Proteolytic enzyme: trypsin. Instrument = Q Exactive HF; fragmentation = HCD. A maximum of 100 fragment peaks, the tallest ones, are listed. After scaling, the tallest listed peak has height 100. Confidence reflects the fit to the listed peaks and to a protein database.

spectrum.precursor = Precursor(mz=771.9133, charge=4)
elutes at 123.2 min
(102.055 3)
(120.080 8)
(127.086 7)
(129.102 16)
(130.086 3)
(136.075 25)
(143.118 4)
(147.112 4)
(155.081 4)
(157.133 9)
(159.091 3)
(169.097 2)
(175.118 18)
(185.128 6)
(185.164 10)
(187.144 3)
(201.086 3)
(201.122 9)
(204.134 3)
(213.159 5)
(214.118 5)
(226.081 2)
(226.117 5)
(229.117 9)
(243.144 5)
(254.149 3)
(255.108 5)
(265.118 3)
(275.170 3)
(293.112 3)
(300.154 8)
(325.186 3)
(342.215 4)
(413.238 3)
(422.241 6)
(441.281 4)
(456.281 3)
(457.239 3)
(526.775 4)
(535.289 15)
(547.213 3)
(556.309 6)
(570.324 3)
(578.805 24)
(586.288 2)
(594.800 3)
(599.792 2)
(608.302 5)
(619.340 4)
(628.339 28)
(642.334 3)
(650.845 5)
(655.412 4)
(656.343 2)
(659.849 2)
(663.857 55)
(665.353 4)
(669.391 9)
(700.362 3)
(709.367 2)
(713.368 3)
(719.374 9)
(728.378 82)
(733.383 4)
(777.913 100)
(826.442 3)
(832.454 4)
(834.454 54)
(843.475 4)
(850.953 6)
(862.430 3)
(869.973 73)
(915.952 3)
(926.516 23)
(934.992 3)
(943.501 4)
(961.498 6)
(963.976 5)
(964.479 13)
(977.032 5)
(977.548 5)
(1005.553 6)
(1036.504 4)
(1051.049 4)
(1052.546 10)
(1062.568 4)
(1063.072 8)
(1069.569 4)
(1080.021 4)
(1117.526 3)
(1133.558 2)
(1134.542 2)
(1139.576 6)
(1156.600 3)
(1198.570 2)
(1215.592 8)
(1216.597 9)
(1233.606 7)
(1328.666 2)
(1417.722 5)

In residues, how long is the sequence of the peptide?
28 amino acid residues.

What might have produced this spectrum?
1) VNKVDLYENGTIAIVEAVSPELGNRVER [high, 99%]

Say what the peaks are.
imm. E 102.055
imm. Y 136.075
internal IA-CO 157.133
y1 175.118
internal IA 185.128
internal IV-CO 185.164
internal EA 201.086
internal DL-CO 201.122
internal IV 213.159
b2 214.118
internal DL 229.117
internal NK 243.144
internal YE-CO 265.118
internal YE 293.112
internal VEA 300.154
b3-NH3 325.186
b3 342.215
y7-H2O++ 413.238
y7++ 422.241
b4 441.281
internal KVDL 456.281
internal NKVD 457.239
y9-NH3++ 526.775
y9++ 535.289
b5 556.309
y10++ 578.805
b11-H2O++ 608.302
y11-H2O++ 619.340
y11++ 628.339
y5-NH3 656.343
y12++ 663.857
b6 669.391
b13-H2O++ 700.362
b13++ 709.367
y6-NH3 713.368
y13-H2O++ 719.374
y13++ 728.378
y14++ 777.913
y7-NH3 826.442
b7 832.454
y15++ 834.454
y7 843.475
y16++ 869.973
y17++ 926.516
b8 961.498
y18++ 977.032
y19++ 1005.553
y9-NH3 1052.546
y20++ 1062.568
y20++ isotope 1063.072
y9 1069.569
y10-NH3 1139.576
y10 1156.600
b11-H2O 1215.592
b11-H2O isotope 1216.597
b11 1233.606
b13 1417.722

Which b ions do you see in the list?
b2, b3, b4, b5, b6, b7, b8, b11 and b13.